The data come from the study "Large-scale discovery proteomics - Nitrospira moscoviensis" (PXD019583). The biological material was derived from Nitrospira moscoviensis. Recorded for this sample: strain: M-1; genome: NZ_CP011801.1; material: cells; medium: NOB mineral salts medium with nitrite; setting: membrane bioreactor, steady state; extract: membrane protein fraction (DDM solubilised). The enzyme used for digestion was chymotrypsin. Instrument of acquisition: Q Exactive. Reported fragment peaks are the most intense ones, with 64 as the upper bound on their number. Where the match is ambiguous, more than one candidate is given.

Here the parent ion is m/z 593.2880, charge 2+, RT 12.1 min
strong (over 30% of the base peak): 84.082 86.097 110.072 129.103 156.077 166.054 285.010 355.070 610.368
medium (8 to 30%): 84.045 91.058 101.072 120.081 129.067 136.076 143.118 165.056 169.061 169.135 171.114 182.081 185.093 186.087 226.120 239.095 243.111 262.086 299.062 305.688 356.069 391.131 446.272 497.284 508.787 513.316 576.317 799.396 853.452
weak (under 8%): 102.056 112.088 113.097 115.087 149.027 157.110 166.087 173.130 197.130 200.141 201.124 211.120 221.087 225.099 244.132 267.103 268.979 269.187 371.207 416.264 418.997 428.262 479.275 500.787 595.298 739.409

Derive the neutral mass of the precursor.
M = (m/z − 1.00728) × 2 = 1184.561 Da.

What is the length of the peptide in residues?
11 amino acid residues.

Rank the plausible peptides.
GQM[+15.9949]NEPPGARL - secure

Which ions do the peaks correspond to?
ion	m/z
E-H2O immonium	84.045
L/I immonium	86.097
Q immonium	101.072
E immonium	102.056
R-NH3 immonium	112.088
b2-NH3	169.061
b2	186.087
internal PGA	226.120
y6^2	305.688
internal M[+15.9949]NE	391.131
y4	416.264
internal PPGAR	479.275
y5	513.316
y6	610.368
y7	739.409
y8	853.452

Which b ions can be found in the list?
b2.